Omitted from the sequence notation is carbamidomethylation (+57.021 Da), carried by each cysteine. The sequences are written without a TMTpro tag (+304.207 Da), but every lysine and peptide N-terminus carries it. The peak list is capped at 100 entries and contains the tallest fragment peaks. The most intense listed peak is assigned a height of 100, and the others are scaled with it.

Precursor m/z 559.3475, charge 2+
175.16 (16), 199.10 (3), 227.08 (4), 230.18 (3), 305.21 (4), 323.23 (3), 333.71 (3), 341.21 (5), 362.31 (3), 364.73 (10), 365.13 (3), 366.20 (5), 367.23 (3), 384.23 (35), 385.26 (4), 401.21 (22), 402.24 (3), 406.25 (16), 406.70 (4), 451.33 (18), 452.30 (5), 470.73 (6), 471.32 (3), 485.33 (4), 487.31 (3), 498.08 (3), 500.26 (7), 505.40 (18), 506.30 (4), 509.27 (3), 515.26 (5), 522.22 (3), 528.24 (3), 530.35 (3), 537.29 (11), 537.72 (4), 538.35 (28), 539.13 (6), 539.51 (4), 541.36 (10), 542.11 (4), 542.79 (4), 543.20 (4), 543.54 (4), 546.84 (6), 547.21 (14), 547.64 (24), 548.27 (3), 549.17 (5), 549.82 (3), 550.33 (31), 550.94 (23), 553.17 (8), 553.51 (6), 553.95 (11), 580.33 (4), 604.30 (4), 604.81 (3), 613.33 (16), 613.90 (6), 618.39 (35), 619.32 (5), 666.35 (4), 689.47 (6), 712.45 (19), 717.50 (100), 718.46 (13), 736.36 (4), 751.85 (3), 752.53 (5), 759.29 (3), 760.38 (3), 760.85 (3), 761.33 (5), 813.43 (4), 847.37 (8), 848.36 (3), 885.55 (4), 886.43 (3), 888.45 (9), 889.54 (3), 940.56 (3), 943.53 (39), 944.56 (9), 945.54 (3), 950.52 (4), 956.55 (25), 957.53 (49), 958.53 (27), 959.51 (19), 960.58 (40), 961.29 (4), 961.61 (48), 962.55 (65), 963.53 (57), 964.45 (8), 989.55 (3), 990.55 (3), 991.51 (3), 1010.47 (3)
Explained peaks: 175.16: y1, 401.21: y3, 402.24: y3 13C, 406.25: b1, 487.31: b2-H2O, 500.26: y4, 505.40: b2, 506.30: b2 13C, 550.33: precursor-H2O^2, 613.33: y5, 618.39: b3, 619.32: b3 13C, 712.45: y6, 717.50: b4, 718.46: b4 13C, 943.53: b6, 944.56: b6 13C
Best hit: TVLVPER
P(correct): 0.95
Formula: C44[13C]7H89N11[15N]2O14 | Theoretical neutral mass: 1116.6827 Da | Error: -2.1 ppm | Protein's organism: Homo sapiens | Precursor neutral mass: 1116.680 Da | Order not fixed by the main ion series: P5-E6

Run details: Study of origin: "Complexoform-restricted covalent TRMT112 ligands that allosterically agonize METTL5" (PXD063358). This sample is of Homo sapiens origin. Conditions of this sample: strain: Ramos; material: cells; extract: streptavidin enrichment of probe-labelled proteins (protein-directed ABPP); method: TMT multiplex, MS3, Orbitrap; multiplexed conditions: DMSO or competitors FWG-1A, FWG-1B, FWG-2A, FWG-2B (50 µM, 3 h) followed by alkyne probes FWG-3A, FWG-3B, FWG-4A, FWG-4B (10 µM, 1 h); fraction: 06. Proteins were cut into peptides with trypsin. Fragmentation method: CID. Low-resolution MS/MS; allow 0.5 m/z on fragment masses.